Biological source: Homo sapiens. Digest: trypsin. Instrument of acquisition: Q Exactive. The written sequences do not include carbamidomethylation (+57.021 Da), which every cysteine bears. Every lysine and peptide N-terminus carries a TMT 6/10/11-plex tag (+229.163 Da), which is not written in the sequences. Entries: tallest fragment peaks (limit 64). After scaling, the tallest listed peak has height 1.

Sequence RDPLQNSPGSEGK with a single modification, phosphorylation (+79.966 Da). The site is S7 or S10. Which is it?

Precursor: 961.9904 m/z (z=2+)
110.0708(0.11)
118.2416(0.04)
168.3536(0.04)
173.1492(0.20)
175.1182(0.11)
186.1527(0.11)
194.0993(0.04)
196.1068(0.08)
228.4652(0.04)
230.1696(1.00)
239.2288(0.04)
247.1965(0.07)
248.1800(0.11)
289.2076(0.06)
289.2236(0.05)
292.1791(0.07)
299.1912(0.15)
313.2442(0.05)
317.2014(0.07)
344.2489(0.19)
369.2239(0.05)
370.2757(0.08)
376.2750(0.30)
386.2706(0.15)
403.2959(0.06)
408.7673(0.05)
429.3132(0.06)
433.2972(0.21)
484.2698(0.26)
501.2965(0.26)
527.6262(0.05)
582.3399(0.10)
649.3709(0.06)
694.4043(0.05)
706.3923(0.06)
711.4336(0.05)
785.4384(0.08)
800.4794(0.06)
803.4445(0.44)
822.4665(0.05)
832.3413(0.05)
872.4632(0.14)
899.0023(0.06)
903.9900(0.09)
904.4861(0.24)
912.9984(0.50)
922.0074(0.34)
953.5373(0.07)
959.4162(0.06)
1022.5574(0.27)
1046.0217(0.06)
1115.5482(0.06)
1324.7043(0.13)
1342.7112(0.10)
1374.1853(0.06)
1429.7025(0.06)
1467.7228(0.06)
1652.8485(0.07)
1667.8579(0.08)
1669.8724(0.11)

Take y4 at 649.3709, y5 at 706.3923 and y6 at 803.4445: this evidence fits S7 and not S10. The peptide is RDPLQNS(+79.97)PGSEGK, with the modification on S7.

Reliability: secure
Labelled peaks:
376.28	y1 +K
433.30	y2 +G
649.37	y4 +SE
706.39	y5 +G
803.44	y6 +P
386.27	b1 +R
501.30	b2 +D
711.43	b4 +PL
953.54	b6 +QN
785.44	y6-H2O
872.46	y7-H3PO4
1324.70	y11-H3PO4
484.27	b2-NH3
694.40	b4-NH3
822.47	b5-NH3
1022.56	b7-H3PO4
913.00	precursor-H3PO4++
230.17	intact tag